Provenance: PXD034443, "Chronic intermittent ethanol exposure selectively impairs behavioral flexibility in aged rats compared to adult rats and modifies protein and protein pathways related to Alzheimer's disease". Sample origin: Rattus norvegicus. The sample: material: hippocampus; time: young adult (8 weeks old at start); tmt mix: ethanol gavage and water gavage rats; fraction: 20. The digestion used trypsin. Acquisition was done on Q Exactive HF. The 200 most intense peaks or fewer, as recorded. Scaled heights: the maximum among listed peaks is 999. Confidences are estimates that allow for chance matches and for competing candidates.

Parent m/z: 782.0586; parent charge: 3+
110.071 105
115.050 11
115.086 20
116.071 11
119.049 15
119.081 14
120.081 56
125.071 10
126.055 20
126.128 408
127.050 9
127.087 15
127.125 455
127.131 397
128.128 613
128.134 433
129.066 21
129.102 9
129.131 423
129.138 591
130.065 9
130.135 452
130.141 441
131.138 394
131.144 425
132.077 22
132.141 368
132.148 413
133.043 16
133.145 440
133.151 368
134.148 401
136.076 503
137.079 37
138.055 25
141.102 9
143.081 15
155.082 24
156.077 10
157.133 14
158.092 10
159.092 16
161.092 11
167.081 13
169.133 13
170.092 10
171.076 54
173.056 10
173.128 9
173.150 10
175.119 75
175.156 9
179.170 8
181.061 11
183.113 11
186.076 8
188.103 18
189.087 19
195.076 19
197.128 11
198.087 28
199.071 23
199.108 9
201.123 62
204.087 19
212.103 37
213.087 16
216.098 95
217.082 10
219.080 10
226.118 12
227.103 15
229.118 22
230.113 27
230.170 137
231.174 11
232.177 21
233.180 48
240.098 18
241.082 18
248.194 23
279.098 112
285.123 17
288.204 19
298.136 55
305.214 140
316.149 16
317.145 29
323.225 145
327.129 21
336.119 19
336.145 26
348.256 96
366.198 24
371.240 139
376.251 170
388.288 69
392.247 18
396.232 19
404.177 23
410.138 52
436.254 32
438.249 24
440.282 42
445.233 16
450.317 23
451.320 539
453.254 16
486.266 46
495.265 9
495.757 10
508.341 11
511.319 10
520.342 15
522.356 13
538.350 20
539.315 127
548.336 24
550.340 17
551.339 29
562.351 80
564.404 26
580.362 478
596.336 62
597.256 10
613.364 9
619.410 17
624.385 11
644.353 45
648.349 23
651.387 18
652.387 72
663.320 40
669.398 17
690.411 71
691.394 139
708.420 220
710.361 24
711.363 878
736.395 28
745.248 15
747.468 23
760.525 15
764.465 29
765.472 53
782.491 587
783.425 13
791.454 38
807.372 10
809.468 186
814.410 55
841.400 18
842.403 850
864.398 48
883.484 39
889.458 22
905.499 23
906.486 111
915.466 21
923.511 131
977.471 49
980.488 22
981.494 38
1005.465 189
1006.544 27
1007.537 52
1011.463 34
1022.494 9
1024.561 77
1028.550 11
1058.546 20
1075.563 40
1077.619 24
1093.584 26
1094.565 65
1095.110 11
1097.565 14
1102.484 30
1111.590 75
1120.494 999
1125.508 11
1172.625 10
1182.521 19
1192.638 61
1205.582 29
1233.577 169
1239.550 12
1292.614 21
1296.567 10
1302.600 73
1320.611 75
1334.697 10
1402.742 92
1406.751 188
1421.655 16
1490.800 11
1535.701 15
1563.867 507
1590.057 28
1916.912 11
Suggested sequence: [+304.2071]-AYGDMYDLSTNTQEK[+304.2071] [almost certain, 99%]
Elemental formula: C89[13C]14H160N20[15N]4O35S; Theoretical neutral mass: 2343.1550 Da; Cleavages seen: 14 of 14; Observed mass: 2343.154 Da; Order not fixed by the main ion series: none
Ions assigned: 1120.49 (b7+) | 711.36 (b4+) | 842.40 (b5+) | 128.13 (reporter) | 129.14 (reporter) | 451.32 (y1+) | 136.08 (immonium Y) | 580.36 (y2+) | 127.13 (reporter) | 130.14 (reporter) | 130.14 (reporter) | 133.15 (reporter) | 128.13 (reporter) | 131.14 (reporter) | 129.13 (reporter) | 132.15 (reporter) | 126.13 (reporter) | 134.15 (reporter) | 127.13 (reporter) | 131.14 (reporter) | 133.15 (reporter) | 132.14 (reporter) | 708.42 (y3+) | 1005.47 (b6+) | 809.47 (y4+) | 376.25 (b1+) | 1233.58 (b8+) | 305.21 (whole tag) | 691.39 (y3-NH3+) | 923.51 (y5+) | 539.32 (b2+) | 279.10 (int YD) | 906.49 (y5-NH3+) | 348.26 (a1+) | 216.10 (int TN) | 562.35 (y2-H2O+) | 1024.56 (y6+) | 1320.61 (b9+) | 1111.59 (y7+) | 1302.60 (b9-H2O+) | 690.41 (y3-H2O+) | 1094.57 (y7-NH3+) | 596.34 (b3+) | 201.12 (int LS) | 814.41 (a5+) | 171.08 (int ST-H2O) | 1007.54 (y6-NH3+) | 410.14 (int DMY) | 977.47 (a6+) | 791.45 (y4-H2O+) | 212.10 (int TQ-H2O) | 137.08 (immonium Y isotope) | 1102.48 (b7-H2O+) | 1205.58 (a8+) | 317.15 (int TNT) | 198.09 (int TN-H2O) | 1006.54 (y6-H2O+) | 230.11 (int TQ) | 1093.58 (y7-H2O+) | 905.50 (y5-H2O+) | 404.18 (int STNT) | 229.12 (int DL) | 1292.61 (a9+) | 189.09 (int ST) | 336.12 (int YGD) | 396.23 (y4-H2O++) | 188.10 (int TN-CO) | 453.25 (y5-H2O++) | 316.15 (int DLS) | 1421.66 (b10+) | 1535.70 (b11+) | 183.11 (int LS-H2O) | 161.09 (int ST-CO) | 511.32 (a2+) | 173.06 (int GD) | 173.13 (int LS-CO)
Apparently also in the isolation window: [+304.2071]-SGVSITIDDPVR (2+, m/z 781.94): 175.12 (y1+) | 371.24 (y3+) | 486.27 (y4+) | 548.34 (b3+) | 1192.64 (b9+)